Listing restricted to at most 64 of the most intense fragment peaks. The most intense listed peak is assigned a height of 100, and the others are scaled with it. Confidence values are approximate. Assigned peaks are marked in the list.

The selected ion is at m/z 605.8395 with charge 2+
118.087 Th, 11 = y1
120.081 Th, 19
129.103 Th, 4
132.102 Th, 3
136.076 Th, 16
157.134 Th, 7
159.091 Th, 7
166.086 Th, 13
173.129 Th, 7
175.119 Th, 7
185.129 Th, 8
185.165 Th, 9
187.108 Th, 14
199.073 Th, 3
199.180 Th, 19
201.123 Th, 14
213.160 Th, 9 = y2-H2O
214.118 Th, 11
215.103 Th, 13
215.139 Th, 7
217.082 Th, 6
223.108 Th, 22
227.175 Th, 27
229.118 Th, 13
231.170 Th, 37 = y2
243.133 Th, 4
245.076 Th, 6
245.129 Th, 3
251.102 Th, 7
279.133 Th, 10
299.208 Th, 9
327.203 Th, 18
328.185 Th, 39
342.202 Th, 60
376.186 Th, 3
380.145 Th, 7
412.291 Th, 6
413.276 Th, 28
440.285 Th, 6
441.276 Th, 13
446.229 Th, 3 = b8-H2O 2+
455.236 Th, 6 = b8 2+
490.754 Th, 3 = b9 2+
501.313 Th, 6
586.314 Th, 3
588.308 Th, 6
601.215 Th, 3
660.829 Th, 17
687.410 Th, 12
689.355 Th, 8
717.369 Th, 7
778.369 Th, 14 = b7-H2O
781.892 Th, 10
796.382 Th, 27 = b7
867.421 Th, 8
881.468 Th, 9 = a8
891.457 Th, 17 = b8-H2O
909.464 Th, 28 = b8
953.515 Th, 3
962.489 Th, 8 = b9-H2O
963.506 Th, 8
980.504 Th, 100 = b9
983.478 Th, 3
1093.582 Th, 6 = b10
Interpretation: LHLETDSLALV
Assignment confidence: fair, 65%
Also possible: something unlisted, speculative, 35%
Neutral mass: 1209.664 Da

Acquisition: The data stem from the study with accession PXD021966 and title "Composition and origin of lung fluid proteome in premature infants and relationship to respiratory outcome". Sample organism: Homo sapiens. Sample conditions: material: tracheal aspirate; clinical group: intubated premature infant with lung injury. Protease: trypsin. For these measurements the instrument was Q Exactive and fragmentation was done by HCD.